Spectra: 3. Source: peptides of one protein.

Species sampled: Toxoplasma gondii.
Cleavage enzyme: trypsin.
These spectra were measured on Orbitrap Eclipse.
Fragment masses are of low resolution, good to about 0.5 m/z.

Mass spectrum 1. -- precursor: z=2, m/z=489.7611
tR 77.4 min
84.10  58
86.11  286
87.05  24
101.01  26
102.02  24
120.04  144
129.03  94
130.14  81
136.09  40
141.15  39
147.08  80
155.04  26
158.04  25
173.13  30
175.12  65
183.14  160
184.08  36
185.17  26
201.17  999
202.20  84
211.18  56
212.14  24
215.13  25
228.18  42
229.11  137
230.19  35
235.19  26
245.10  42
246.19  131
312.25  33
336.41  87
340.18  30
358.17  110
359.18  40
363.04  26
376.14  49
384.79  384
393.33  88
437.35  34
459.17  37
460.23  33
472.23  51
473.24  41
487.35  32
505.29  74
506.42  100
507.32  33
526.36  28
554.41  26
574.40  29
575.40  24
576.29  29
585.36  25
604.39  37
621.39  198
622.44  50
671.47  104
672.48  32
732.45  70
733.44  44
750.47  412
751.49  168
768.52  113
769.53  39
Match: DLEDLFVK [almost certain, 99%]
Fragment ions:
86.11 Imm-L/I
120.04 Imm-F
129.03 y1-H2O
147.08 y1
201.17 a2
211.18 b2-H2O
228.18 y2-H2O
229.11 b2
246.19 y2
340.18 b3-H2O
358.17 b3
393.33 y3
473.24 b4
506.42 y4
507.32 y4 isotope
604.39 y5-NH3
621.39 y5
622.44 y5 isotope
732.45 y6-H2O
750.47 y6
751.49 y6 isotope

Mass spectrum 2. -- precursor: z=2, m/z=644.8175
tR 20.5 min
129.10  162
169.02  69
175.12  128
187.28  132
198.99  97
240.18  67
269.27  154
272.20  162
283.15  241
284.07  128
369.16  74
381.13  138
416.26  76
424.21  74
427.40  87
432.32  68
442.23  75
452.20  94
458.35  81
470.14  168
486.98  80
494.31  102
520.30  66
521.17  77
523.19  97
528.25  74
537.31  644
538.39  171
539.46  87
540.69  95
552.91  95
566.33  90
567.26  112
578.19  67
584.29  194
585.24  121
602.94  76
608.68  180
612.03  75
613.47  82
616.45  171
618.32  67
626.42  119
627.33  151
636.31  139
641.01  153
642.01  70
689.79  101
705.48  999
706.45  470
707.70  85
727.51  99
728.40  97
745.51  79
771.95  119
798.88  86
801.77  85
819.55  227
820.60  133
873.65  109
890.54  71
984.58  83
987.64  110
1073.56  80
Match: EGDPANPAPPAPR [almost certain, 99%]
Fragment ions:
169.02 b2-H2O
175.12 y1
272.20 y2
381.13 b4-H2O
442.23 a5
452.20 b5-H2O
470.14 b5
494.31 y10++
520.30 y5-NH3
537.31 y5
538.39 y5 isotope
566.33 b6-H2O
567.26 b6-NH3
584.29 b6
705.48 y7
706.45 y7 isotope
819.55 y8
820.60 y8 isotope
890.54 y9
987.64 y10

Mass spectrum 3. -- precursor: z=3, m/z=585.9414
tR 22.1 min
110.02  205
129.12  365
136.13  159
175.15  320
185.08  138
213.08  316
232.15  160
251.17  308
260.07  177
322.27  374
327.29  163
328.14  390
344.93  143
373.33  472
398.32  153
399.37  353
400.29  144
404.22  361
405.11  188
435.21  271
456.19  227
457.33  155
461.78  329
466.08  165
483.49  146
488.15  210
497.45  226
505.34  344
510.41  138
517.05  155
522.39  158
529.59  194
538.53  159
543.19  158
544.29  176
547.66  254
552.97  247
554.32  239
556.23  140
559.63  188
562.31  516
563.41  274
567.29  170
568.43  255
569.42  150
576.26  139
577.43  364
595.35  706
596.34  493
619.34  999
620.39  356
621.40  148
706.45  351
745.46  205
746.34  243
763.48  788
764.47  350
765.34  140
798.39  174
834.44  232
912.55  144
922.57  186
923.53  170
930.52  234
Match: LHALC(cam)PDDAGSGGTGATR [almost certain, 99%]
Fragment ions:
110.02 Imm-H
175.15 y1
251.17 b2
322.27 b3
404.22 y4
435.21 b4
461.78 b8++
497.45 b9++
505.34 y5
544.29 y6-H2O
562.31 y6
595.35 b5
619.34 y7
620.39 y7 isotope
706.45 y8
746.34 y9-NH3
763.48 y9
764.47 y9 isotope
834.44 y10
922.57 b8

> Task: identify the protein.
Sad1 / UNC family C-terminal protein (TGME49_250010, S8ES94).

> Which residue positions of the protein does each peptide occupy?
EGDPANPAPPAPR (173-185), LHALCPDDAGSGGTGATR (256-273), DLEDLFVK (451-458).

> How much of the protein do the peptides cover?
Coverage 5% (39/796 residues).